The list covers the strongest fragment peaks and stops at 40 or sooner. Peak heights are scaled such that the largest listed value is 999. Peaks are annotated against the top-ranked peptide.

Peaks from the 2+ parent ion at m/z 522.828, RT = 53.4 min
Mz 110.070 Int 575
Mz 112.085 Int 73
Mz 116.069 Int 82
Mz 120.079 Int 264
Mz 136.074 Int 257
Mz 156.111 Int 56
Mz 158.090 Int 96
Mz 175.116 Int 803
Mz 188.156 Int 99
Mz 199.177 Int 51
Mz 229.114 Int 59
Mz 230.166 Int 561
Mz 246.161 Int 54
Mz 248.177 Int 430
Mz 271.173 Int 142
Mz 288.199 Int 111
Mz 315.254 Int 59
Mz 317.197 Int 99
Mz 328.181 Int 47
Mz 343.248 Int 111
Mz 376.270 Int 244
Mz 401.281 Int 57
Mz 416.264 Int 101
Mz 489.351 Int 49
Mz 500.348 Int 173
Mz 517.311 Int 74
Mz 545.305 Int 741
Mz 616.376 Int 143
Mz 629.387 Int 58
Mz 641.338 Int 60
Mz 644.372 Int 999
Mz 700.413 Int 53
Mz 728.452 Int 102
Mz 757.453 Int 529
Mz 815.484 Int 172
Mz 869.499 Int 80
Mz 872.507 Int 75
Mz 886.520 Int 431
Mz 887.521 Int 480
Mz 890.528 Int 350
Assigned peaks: 175.12 (y1) | 288.20 (y2) | 401.28 (y3) | 500.35 (y4) | 629.39 (y5) | 728.45 (y6) | 317.20 (b1) | 416.26 (b2) | 545.31 (b3) | 644.37 (b4) | 757.45 (b5) | 158.09 (y1-NH3) | 271.17 (y2-NH3) | 517.31 (a3) | 616.38 (a4) | 229.11 (internal VE) | 328.18 (internal VEV) | 112.09 (immonium R-NH3) | 230.17 (tag ion)
Top candidate: [TMT6plex]-SVEVLIR, probability 99%
Modifications: a TMT 6/10/11-plex tag on the N-terminus | Formula: C44[13C]4H86N11[15N]O13 | Monoisotopic mass: 1043.6542 Da | Bond coverage: 6 of 6 | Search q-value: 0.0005 | Protein: Protein DOP1B (Dop1b, Q3UHQ6) | Organism: Mus musculus | Measured neutral mass: 1043.641 Da | Residues whose order the peaks leave open: none

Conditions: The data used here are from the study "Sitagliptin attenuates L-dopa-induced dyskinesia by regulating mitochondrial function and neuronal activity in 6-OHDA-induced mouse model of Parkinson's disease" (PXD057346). Sampled organism(s): Mus musculus. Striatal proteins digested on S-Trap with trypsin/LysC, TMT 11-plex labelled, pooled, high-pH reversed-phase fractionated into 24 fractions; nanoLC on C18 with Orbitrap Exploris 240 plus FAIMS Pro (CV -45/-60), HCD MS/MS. Experimental condition: run type: fraction series; material: striatum; mixed conditions: vehicle + L-dopa and sitagliptin + L-dopa; fraction: fraction 01. The enzyme used for digestion was trypsin. For these measurements the instrument was Orbitrap Exploris 240 and fragmentation was done by HCD.